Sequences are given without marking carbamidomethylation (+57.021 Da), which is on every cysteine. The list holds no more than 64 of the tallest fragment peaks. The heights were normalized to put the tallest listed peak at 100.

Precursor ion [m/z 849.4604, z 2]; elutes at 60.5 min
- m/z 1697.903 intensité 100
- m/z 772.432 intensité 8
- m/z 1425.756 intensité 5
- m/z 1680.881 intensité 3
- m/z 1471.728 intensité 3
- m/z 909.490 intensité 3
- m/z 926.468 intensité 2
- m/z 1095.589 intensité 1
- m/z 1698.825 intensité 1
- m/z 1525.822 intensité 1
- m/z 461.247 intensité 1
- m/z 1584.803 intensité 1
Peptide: LLFNDSVHPTITGQR (90%)
Modified residues: none | Elemental formula: C75H120N22O23 | Explained intensity: 92% | Backbone bonds with an ion: 6 of 14 | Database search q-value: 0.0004 | Observed mass: 1696.906 Da | Stretches of unproven order: F3-D5, S6-V7, P9-I11, T12-R15
Peak assignments:
- m/z 1697.903 intensité 100 "prec"
- m/z 772.432 intensité 8 "y7"
- m/z 1425.756 intensité 5 "unassigned"
- m/z 1680.881 intensité 3 "unassigned"
- m/z 1471.728 intensité 3 "y13"
- m/z 909.490 intensité 3 "y8"
- m/z 926.468 intensité 2 "b8"
- m/z 1095.589 intensité 1 "y10"
- m/z 1698.825 intensité 1 "unassigned"
- m/z 1525.822 intensité 1 "unassigned"
- m/z 461.247 intensité 1 "y4"
- m/z 1584.803 intensité 1 "y14"

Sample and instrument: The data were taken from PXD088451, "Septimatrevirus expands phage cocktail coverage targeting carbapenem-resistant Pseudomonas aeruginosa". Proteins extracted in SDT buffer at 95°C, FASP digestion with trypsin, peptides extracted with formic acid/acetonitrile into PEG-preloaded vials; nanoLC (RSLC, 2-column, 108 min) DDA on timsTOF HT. Digestion: trypsin. The mass spectrometer was timsTOF HT.